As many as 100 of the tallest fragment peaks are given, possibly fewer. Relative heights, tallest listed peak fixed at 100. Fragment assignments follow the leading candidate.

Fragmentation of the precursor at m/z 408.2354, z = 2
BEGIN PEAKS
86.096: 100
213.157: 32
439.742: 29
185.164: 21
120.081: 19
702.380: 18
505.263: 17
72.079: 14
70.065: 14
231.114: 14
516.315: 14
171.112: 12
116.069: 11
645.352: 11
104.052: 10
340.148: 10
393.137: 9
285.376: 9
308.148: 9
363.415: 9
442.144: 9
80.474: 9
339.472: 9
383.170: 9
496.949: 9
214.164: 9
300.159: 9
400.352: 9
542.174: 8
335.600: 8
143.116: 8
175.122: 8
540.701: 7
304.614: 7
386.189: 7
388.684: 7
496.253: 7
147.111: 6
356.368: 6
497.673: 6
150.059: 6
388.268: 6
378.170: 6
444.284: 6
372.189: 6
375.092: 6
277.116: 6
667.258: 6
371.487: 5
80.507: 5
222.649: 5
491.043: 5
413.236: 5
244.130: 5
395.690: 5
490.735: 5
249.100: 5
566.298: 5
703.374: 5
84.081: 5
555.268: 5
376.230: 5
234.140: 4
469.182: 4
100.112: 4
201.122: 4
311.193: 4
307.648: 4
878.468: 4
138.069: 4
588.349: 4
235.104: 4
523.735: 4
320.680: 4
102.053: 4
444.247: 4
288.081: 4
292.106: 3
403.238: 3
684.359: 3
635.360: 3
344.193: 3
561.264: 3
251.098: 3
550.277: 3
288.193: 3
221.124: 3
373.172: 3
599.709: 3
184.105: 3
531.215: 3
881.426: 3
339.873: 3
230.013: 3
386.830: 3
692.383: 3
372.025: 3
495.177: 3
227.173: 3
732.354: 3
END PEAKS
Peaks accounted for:
- immonium L/I, 86.096
- a2, 143.116
- b2, 171.112
- y1, 175.122
- b3, 300.159
- y3, 403.238
- b4, 413.236
- y4, 516.315
- y5, 645.352
- y6-H2O, 684.359
- y6, 702.380
Best match: LGELLDR
Estimated probability: 98%
Mods: none
Chemical formula: C35H62N10O12
Theoretical neutral mass: 814.4549 Da
Matched intensity: 24%
Bond coverage: 5 of 6
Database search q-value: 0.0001
Organism: Haloferax mediterranei
Precursor neutral mass: 814.456 Da
Order not shown by the fragments: L5-D6

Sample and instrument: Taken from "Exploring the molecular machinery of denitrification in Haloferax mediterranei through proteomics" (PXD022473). The sample originates from Haloferax mediterranei ATCC 33500. Recorded for this sample: strain: R-4 (ATCC 33500); material: membrane fraction (detergent micelles); genotype: wild type; treatment: anaerobic with 50 mM nitrate (denitrifying); time: 6 days anaerobic incubation; medium: 20% salt water with 0.5% yeast extract; extract: Triton X-100 solubilised membrane proteins; method: reversed-phase peptide LC, positive ESI QTOF, Auto MS/MS. For digestion, trypsin was used. The fragmentation method was CID.